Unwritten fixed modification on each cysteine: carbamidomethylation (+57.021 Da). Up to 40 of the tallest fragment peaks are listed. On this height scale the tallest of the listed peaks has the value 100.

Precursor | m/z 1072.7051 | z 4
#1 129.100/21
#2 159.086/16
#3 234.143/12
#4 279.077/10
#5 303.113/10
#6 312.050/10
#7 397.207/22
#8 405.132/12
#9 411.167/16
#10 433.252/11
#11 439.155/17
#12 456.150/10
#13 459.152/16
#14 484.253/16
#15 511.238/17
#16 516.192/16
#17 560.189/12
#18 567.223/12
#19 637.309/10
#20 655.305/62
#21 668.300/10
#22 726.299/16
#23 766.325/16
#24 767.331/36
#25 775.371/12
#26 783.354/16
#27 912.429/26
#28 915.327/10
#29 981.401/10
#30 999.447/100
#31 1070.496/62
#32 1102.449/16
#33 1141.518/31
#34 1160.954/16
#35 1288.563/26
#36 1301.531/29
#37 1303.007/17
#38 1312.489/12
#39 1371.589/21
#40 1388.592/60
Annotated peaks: 999.447: y9 | 655.305: y6 | 1388.592: y13 | 767.331: b7 | 1141.518: y11 | 1301.531: y12 | 397.207: y3 | 439.155: b4 | 766.325: y7-NH3 | 1102.449: b10 | 783.354: y7 | 1160.954: b21²⁺ | 234.143: y2 | 567.223: b5 | 303.113: CAA internal
ID: DGEHQTVM[Oxidation]MGWTGDNGDPDNFFATLFSCAASEQGSNYSK, probability 0.50; alternatively DGEHQTVMM[Oxidation]GWTGDNGDPDNFFATLFSCAASEQGSNYSK, probability 0.40
Protein: Dipeptide-binding protein (dppA, P23847); Species: Escherichia coli

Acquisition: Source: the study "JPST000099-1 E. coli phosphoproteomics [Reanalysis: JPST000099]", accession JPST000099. The sample was taken from Escherichia coli. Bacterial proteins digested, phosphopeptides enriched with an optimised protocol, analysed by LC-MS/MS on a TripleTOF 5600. Sample details: extract: phosphopeptide enrichment. Cleaved with trypsin. Instrument used: TripleTOF 5600.